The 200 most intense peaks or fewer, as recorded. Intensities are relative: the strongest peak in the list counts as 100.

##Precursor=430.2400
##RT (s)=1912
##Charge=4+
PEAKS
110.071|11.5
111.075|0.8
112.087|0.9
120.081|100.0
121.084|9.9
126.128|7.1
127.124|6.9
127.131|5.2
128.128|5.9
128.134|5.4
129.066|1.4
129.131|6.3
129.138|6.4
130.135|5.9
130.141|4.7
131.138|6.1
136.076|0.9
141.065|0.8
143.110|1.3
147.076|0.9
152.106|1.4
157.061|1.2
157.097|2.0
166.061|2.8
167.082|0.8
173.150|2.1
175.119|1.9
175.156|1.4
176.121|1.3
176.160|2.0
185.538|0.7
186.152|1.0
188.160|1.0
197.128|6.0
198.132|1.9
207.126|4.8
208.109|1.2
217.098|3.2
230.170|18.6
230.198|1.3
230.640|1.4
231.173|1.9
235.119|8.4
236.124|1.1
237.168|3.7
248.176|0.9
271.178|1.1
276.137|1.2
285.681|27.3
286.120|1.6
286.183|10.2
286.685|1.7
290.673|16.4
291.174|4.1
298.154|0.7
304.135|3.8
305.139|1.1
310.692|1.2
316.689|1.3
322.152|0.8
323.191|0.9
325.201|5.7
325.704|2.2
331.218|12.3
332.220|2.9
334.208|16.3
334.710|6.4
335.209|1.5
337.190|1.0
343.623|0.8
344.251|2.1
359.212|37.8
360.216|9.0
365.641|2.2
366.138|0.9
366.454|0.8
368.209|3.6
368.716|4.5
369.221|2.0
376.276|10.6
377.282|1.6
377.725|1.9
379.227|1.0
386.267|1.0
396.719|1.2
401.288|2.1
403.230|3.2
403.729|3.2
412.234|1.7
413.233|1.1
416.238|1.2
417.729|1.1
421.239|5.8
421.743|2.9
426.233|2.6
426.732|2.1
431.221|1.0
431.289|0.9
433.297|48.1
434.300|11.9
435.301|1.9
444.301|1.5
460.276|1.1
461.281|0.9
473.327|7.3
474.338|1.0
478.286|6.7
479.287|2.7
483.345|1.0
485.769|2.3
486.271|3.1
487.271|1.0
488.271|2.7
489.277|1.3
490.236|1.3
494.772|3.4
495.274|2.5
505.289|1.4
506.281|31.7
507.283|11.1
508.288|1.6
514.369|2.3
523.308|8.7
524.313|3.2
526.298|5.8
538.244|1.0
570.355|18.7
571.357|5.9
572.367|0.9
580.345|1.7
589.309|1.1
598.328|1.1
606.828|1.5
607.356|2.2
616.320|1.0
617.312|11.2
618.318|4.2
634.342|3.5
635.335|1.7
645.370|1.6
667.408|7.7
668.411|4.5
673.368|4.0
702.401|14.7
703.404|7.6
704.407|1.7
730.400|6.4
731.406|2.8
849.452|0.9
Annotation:
- 110.071: immonium H
- 111.075: immonium H 13C
- 120.081: immonium F
- 121.084: immonium F 13C
- 126.128: tag reporter
- 127.124: tag reporter
- 127.131: tag reporter
- 128.128: tag reporter
- 128.134: tag reporter
- 129.131: tag reporter
- 129.138: tag reporter
- 130.135: tag reporter
- 130.141: tag reporter
- 131.138: tag reporter
- 207.126: int(PH-28)
- 230.170: whole tag
- 231.173: whole tag 13C
- 235.119: int(PH)
- 236.124: int(PH) 13C
- 285.681: y3(2+)
- 286.183: y3(2+) 13C
- 286.685: y3(2+) 13C2
- 322.152: int(SPH)
- 331.218: a1
- 332.220: a1 13C
- 334.208: y4(2+)
- 334.710: y4(2+) 13C
- 335.209: y4(2+) 13C2
- 359.212: b1
- 360.216: b1 13C
- 368.716: y5-18(2+)
- 369.221: y5-18(2+) 13C
- 376.276: y1
- 377.282: y1 13C
- 377.725: y5(2+)
- 412.234: y6-18(2+)
- 421.239: y6(2+)
- 421.743: y6(2+) 13C
- 433.297: y2
- 434.300: y2 13C
- 435.301: y2 13C2
- 478.286: a2
- 479.287: a2 13C
- 485.769: y7-18(2+)
- 488.271: b2-18
- 489.277: b2-18 13C
- 494.772: y7(2+)
- 495.274: y7(2+) 13C
- 506.281: b2
- 507.283: b2 13C
- 508.288: b2 13C2
- 570.355: y3
- 571.357: y3 13C
- 606.828: y9(2+)
- 617.312: b3
- 618.318: b3 13C
- 667.408: y4
- 668.411: y4 13C
- 702.401: a4
- 703.404: a4 13C
- 704.407: a4 13C2
- 730.400: b4
- 731.406: b4 13C
Rank 1: (+229.16)-EFQ(-17.03)LFSSPHGK(+229.16)
Reliability: 75%
Close rivals: anything else (prob. 25%)
Neutral mass: 1716.931 Da

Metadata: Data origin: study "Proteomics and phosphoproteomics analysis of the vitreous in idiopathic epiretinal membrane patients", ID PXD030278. This sample is of Homo sapiens origin. The digesting enzyme was trypsin. Precursors were fragmented using HCD; instrument: Orbitrap Exploris 480.